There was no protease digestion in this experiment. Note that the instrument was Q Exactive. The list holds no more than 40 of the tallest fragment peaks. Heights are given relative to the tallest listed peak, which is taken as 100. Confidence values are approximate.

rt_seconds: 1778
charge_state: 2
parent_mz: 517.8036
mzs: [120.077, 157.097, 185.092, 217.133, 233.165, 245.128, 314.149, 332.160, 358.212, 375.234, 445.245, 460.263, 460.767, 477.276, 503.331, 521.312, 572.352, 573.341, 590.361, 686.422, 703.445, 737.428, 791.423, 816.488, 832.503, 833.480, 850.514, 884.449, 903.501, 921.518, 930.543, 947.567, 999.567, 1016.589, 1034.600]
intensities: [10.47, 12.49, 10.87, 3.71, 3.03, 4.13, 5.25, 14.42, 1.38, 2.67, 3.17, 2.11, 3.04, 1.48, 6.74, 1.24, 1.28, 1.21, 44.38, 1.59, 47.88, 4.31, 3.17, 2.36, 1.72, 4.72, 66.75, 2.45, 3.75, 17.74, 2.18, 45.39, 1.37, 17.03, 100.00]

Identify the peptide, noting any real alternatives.
SPFLSKRSL
Posterior probability: 99%

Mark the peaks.
375.234: y3 | 503.331: y4 | 590.361: y5 | 703.445: y6 | 850.514: y7 | 947.567: y8 | 185.092: b2 | 332.160: b3 | 445.245: b4 | 903.501: b8 | 358.212: y3-NH3 | 572.352: y5-H2O | 573.341: y5-NH3 | 686.422: y6-NH3 | 832.503: y7-H2O | 833.480: y7-NH3 | 930.543: y8-NH3 | 314.149: b3-H2O | 157.097: a2 | 1034.600: p | 217.133: int(PF-CO) | 245.128: int(PF)

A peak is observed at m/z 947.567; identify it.
At m/z 947.567: y8, corresponding to the last 8 residues (PFLSKRSL), charge 1+.

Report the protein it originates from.
Cyclin-dependent kinase 12 (CDK12, Q9NYV4), residues 334 to 342.

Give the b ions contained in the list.
b2, b3, b4 and b8.